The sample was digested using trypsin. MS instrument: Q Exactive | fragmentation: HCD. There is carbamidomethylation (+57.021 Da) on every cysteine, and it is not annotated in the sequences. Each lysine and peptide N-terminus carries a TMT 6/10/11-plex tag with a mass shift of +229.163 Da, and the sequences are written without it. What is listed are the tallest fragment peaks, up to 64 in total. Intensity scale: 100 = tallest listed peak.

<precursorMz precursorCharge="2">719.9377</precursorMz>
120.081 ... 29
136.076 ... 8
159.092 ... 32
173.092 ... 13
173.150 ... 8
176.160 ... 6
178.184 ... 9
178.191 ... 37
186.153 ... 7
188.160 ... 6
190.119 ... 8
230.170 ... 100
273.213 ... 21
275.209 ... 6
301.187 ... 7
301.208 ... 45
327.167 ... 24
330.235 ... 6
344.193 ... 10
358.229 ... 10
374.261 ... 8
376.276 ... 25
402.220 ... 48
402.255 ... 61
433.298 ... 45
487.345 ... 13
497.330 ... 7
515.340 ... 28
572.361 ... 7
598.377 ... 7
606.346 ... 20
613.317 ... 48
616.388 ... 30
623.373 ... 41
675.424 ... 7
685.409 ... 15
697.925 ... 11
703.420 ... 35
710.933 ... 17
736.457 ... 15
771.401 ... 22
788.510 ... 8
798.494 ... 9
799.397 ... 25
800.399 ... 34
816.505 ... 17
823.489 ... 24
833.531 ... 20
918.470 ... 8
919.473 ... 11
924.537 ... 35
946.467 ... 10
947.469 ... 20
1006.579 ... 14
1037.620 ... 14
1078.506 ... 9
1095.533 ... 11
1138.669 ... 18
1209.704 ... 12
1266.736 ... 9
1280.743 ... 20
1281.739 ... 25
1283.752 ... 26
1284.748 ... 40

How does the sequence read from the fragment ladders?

For precursor m/z 719.9377 and charge 2+: neutral mass 1437.861 Da.

y series | from C-terminus | start H2O + H+ (19.018):
y1 376.276: +357.258 = K(+229.16)
y2 433.298: +57.022 = G
y3 623.373: +190.075 = W(+3.99)
y4 736.457: +113.084 = L/I
y5 823.489: +87.032 = S
y6 924.537: +101.048 = T
y7 1037.620: +113.083 = L/I
y8 1138.669: +101.049 = T
Mass difference, last y ion to MH+: 300.20 = A with the terminal +229.16

With a proton (1.007) as the starting point, the b ladder from the N-terminus reads:
b1 301.208: +300.201 = A with the terminal +229.16
b2 402.255: +101.047 = T
b3 515.340: +113.085 = L/I
b4 616.388: +101.048 = T
b5 703.420: +87.032 = S
b6 816.505: +113.085 = L/I
b7 1006.579: +190.074 = W(+3.99)
Remainder from the last b ion to MH+ minus water: 414.28 = possibly G + K(+229.16)

The spectrum matches ATITSLW(+3.99)GK, whose calculated mass is 1437.860 Da. The steps do not tell L from I, so the letters chosen there are not shown by the ladders.

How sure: 0.90
Labelled peaks:
  159.09 imm W
  230.17 cleaved tag
  273.21 a1
  301.21 b1
  374.26 a2
  376.28 y1
  402.26 b2
  433.30 y2
  487.35 a3
  497.33 b3-H2O
  515.34 b3
  598.38 b4-H2O
  606.35 y3-NH3
  616.39 b4
  623.37 y3
  675.42 a5
  685.41 b5-H2O
  703.42 b5
  710.93 prec-H2O^2+
  736.46 y4
  788.51 a6
  798.49 b6-H2O
  816.51 b6
  823.49 y5
  924.54 y6
  1006.58 b7
  1037.62 y7
  1138.67 y8